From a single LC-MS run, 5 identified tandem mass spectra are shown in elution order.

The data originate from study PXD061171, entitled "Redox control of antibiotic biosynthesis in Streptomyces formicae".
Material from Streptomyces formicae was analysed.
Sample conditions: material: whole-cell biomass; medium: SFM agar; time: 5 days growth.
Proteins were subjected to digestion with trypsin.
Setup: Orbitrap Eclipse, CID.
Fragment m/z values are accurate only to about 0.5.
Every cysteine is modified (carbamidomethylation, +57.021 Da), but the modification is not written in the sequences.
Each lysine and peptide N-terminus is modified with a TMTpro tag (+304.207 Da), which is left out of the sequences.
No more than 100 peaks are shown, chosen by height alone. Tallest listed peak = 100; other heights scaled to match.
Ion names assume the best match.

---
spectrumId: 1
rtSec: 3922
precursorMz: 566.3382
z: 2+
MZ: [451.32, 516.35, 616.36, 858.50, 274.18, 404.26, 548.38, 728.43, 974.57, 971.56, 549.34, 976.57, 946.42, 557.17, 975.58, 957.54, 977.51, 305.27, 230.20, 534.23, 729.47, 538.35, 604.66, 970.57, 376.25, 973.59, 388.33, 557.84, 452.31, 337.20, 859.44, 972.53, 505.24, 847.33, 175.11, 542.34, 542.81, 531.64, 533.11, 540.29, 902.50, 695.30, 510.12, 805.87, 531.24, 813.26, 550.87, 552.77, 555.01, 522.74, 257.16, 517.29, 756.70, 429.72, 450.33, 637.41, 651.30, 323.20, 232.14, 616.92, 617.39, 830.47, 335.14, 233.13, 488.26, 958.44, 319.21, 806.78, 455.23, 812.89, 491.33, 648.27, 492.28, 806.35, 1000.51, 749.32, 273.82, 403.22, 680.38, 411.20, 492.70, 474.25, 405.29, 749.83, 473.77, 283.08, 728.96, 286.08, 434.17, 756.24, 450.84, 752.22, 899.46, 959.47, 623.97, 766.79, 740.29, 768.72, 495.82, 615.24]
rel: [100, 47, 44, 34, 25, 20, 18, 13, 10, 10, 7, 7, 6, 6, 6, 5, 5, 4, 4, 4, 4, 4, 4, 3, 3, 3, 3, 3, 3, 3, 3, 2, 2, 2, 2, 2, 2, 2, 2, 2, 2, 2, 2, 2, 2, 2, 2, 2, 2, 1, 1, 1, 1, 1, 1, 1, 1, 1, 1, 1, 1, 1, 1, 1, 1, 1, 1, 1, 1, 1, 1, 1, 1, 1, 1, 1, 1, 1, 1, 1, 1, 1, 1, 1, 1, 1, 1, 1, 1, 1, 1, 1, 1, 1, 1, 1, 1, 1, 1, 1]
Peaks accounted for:
| m/z | ion |
|---|---|
| 175.11 | y(1) |
| 274.18 | y(2) |
| 376.25 | a(1) |
| 404.26 | b(1) |
| 405.29 | b(1) isotope |
| 516.35 | y(4) |
| 517.29 | y(4) isotope |
| 616.36 | b(3) |
| 728.43 | y(6) |
| 729.47 | b(4) |
| 858.50 | b(5) |
| 859.44 | b(5) isotope |
| 957.54 | b(6) |
| 958.44 | b(6) isotope |
Candidate: VPDLEVR
Estimated confidence: very high
Runners-up: none close

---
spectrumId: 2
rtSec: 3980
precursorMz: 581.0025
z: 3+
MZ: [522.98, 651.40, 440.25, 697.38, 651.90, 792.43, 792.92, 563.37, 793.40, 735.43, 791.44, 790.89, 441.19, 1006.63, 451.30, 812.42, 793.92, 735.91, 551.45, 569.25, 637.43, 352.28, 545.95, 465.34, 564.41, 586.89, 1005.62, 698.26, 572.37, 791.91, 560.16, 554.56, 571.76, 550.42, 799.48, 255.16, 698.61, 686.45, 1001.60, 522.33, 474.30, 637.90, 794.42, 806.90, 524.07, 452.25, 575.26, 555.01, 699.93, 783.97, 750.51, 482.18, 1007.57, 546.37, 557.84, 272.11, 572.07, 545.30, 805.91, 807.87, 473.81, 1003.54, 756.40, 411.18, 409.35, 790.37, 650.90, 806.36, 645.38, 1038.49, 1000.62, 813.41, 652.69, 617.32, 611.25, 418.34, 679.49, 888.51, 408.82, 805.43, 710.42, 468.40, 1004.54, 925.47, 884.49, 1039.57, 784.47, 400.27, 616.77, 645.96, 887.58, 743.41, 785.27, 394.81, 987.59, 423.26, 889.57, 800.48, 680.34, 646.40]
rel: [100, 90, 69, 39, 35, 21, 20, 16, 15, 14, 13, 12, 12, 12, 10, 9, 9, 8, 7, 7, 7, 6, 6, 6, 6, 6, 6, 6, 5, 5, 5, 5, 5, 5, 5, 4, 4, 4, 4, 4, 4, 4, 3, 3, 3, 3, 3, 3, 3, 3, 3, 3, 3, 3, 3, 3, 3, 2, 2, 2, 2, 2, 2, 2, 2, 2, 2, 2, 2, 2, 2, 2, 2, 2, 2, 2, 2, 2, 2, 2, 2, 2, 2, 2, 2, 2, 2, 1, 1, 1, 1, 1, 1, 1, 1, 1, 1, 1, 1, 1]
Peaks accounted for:
| m/z | ion |
|---|---|
| 272.11 | y(2) |
| 440.25 | y(4) |
| 441.19 | y(4) isotope |
| 522.98 | b(6) 2+ |
| 546.37 | a(2) |
| 569.25 | y(5) |
| 651.40 | b(9) 2+ |
| 697.38 | y(7) |
| 698.26 | y(7) isotope |
| 735.43 | b(11) 2+ |
| 812.42 | y(8) |
| 813.41 | y(8) isotope |
| 1038.49 | y(10) |
| 1039.57 | y(10) isotope |
Candidate: RLELLDGAEPAPR
Estimated confidence: very high
Runners-up: none close

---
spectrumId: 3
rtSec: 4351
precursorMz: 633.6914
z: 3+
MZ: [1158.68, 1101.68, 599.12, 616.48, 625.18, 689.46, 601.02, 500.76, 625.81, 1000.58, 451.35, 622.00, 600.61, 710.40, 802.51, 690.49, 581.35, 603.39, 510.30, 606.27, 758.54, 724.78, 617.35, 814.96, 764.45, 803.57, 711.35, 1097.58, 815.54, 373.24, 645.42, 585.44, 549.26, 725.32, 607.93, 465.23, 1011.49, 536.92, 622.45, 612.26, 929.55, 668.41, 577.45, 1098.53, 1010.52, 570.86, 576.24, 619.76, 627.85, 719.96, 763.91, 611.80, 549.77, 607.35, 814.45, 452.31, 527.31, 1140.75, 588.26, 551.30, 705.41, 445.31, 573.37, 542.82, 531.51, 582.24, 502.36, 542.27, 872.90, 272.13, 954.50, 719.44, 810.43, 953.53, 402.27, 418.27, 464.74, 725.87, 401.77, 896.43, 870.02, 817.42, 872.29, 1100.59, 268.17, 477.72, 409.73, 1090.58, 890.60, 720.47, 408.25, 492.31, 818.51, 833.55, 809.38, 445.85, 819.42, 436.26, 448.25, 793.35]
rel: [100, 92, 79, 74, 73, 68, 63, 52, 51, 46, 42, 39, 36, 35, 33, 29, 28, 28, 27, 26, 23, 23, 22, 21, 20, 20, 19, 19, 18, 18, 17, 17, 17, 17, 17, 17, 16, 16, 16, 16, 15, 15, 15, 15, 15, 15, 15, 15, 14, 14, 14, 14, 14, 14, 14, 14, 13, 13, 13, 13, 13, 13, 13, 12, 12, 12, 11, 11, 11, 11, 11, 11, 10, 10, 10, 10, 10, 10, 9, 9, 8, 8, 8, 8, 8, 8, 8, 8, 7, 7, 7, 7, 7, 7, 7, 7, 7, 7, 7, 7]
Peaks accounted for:
| m/z | ion |
|---|---|
| 272.13 | y(2) |
| 373.24 | y(3) |
| 418.27 | b(1) |
| 477.72 | y(9) 2+ |
| 492.31 | y(4)-H2O |
| 502.36 | b(8) 2+ |
| 510.30 | y(4) |
| 549.26 | y(11) 2+ |
| 581.35 | y(5) |
| 582.24 | y(5) isotope |
| 627.85 | precursor-H2O 3+ |
| 689.46 | b(4) |
| 690.49 | b(4) isotope |
| 710.40 | y(6) |
| 711.35 | y(6) isotope |
| 763.91 | b(13) 2+ |
| 802.51 | b(5) |
| 803.57 | b(5) isotope |
| 809.38 | y(7) |
| 814.45 | b(14) 2+ |
| 896.43 | y(8) |
| 953.53 | y(9) |
| 1010.52 | y(10) |
| 1090.58 | b(9) |
| 1097.58 | y(11) |
| 1098.53 | y(11) isotope |
Candidate: LGTILSGGSVEAHTPR
Estimated confidence: very high
Runners-up: none close

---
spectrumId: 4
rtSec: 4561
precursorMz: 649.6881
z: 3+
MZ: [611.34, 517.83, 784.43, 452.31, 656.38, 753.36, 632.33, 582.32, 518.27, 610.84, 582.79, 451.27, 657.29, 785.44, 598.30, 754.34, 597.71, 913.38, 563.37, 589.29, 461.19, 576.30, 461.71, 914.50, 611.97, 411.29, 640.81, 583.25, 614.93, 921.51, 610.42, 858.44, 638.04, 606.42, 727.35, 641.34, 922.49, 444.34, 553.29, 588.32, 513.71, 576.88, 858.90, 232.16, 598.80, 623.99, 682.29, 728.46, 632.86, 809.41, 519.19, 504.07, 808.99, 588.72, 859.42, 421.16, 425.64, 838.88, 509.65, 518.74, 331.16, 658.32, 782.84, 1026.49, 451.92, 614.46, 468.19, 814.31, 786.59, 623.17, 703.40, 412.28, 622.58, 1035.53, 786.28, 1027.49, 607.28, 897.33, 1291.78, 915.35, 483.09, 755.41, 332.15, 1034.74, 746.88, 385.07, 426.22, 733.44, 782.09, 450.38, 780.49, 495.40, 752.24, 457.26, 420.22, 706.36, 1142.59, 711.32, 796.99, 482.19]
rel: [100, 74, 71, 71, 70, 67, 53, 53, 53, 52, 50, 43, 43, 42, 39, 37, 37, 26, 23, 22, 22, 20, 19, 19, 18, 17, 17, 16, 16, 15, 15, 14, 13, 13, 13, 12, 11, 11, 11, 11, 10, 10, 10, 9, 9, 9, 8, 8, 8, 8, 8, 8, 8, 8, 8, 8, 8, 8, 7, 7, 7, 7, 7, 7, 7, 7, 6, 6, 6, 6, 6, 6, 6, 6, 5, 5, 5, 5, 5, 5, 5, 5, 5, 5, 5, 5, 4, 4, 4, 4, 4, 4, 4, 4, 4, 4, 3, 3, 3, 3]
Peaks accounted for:
| m/z | ion |
|---|---|
| 232.16 | y(2) |
| 331.16 | y(3) |
| 420.22 | b(1) |
| 444.34 | y(4) |
| 457.26 | y(9) 2+ |
| 513.71 | y(10) 2+ |
| 582.32 | b(8) 2+ |
| 598.30 | y(12) 2+ |
| 610.84 | b(9) 2+ |
| 656.38 | y(6) |
| 682.29 | b(3) |
| 727.35 | y(7) |
| 753.36 | b(4) |
| 754.34 | b(4) isotope |
| 784.43 | y(8) |
| 785.44 | y(8) isotope |
| 809.41 | b(13) 2+ |
| 858.44 | b(14) 2+ |
| 913.38 | y(9) |
| 914.50 | y(9) isotope |
| 921.51 | b(6) |
| 1026.49 | y(10) |
| 1027.49 | y(10) isotope |
| 1034.74 | b(7) |
| 1291.78 | b(10) |
Candidate: DVYAPAIEGAPDIVGR
Estimated confidence: very high
Runners-up: none close

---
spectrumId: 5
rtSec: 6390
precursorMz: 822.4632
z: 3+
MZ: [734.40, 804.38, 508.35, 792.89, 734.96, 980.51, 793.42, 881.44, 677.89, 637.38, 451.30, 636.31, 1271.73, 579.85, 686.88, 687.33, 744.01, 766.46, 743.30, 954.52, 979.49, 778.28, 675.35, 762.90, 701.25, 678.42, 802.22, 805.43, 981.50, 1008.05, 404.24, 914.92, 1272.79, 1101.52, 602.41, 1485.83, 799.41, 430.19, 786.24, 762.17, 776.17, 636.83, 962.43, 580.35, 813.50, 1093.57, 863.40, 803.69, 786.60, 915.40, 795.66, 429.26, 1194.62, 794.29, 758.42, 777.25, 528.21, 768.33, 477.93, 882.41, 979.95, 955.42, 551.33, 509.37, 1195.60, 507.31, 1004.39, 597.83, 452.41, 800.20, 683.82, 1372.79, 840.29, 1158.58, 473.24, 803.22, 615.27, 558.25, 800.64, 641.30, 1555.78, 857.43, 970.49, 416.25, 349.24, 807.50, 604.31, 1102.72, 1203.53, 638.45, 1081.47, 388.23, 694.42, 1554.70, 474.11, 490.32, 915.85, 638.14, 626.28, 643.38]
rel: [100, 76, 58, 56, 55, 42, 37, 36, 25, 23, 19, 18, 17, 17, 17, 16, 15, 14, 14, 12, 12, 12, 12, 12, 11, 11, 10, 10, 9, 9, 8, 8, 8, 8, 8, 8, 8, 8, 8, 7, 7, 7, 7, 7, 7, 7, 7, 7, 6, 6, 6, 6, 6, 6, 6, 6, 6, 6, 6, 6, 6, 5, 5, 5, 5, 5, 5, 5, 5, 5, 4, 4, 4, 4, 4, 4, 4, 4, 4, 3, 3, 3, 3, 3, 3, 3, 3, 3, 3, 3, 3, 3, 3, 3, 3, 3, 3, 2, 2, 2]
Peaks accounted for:
| m/z | ion |
|---|---|
| 404.24 | b(1) |
| 451.30 | y(1) |
| 452.41 | y(1) isotope |
| 490.32 | y(2)-H2O |
| 508.35 | y(2) |
| 509.37 | y(2) isotope |
| 579.85 | b(8) 2+ |
| 597.83 | y(8) 2+ |
| 615.27 | b(3) |
| 636.31 | b(9) 2+ |
| 637.38 | y(3) |
| 677.89 | b(10)-H2O 2+ |
| 686.88 | b(10) 2+ |
| 694.42 | b(4)-H2O |
| 734.40 | b(11)-H2O 2+ |
| 743.30 | b(11) 2+ |
| 766.46 | y(4) |
| 792.89 | b(12) 2+ |
| 807.50 | b(5)-H2O |
| 863.40 | y(5)-H2O |
| 881.44 | y(5) |
| 882.41 | y(5) isotope |
| 914.92 | b(14) 2+ |
| 954.52 | b(6) |
| 955.42 | b(6) isotope |
| 979.49 | b(15) 2+ |
| 980.51 | y(6) |
| 981.50 | y(6) isotope |
| 1008.05 | b(16) 2+ |
| 1093.57 | y(7) |
| 1101.52 | b(7) |
| 1158.58 | b(8) |
| 1194.62 | y(8) |
| 1195.60 | y(8) isotope |
| 1271.73 | b(9) |
| 1272.79 | b(9) isotope |
| 1372.79 | b(10) |
| 1485.83 | b(11) |
Candidate: VPNPLEFGITIVDEEGK
Estimated confidence: very high
Runners-up: none close